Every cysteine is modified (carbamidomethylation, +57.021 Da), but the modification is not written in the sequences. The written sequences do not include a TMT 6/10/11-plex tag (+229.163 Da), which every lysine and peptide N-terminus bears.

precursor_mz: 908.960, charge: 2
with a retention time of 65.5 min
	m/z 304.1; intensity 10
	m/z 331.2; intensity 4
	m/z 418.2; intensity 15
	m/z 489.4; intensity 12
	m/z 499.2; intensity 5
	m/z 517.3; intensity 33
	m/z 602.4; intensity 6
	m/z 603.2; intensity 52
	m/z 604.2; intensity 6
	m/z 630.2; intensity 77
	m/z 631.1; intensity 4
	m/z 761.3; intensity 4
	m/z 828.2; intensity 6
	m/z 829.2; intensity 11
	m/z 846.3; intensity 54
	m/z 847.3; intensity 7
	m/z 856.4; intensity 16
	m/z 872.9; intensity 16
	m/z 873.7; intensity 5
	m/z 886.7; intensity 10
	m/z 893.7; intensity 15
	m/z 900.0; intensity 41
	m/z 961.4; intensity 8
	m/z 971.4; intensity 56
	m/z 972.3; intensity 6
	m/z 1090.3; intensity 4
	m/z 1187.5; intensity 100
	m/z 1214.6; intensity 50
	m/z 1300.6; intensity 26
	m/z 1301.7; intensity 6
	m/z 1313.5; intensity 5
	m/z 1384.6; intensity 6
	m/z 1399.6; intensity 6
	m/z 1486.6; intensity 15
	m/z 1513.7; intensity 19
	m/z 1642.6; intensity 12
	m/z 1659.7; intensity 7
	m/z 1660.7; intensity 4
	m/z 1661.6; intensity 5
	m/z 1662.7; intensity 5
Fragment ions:
* 304.1 = y2
* 331.2 = b1
* 418.2 = b2
* 489.4 = a3
* 499.2 = b3-18
* 517.3 = b3
* 602.4 = a4
* 603.2 = y5
* 604.2 = y5 isotope
* 630.2 = b4
* 631.1 = b4 isotope
* 828.2 = y7-18
* 829.2 = y7-17
* 846.3 = y7
* 847.3 = y7 isotope
* 856.4 = b6
* 900.0 = precursor-18^2+
* 961.4 = y8
* 971.4 = b7
* 972.3 = b7 isotope
* 1090.3 = y9
* 1187.5 = y10
* 1214.6 = b9
* 1300.6 = y11
* 1301.7 = y11 isotope
* 1313.5 = b10
* 1384.6 = b11
* 1399.6 = y12
* 1486.6 = y13
* 1513.7 = b12
* 1642.6 = b13
Call: TSVLPEDQDVAEER (very high)
Elemental formula: C73[13C]4H126N19[15N]O30
Calculated monoisotopic mass: 1815.9053 Da
Explained intensity: 91%
Cleavages seen: 12 of 13
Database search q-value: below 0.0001
Observed mass: 1815.905 Da
Residues whose order the peaks leave open: Q8-D9

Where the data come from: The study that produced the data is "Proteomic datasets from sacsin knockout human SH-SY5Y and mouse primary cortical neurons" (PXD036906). Material from Mus musculus was analysed. Cleaved with trypsin. The fragmentation method was CID. Low-resolution MS/MS; allow 0.5 m/z on fragment masses.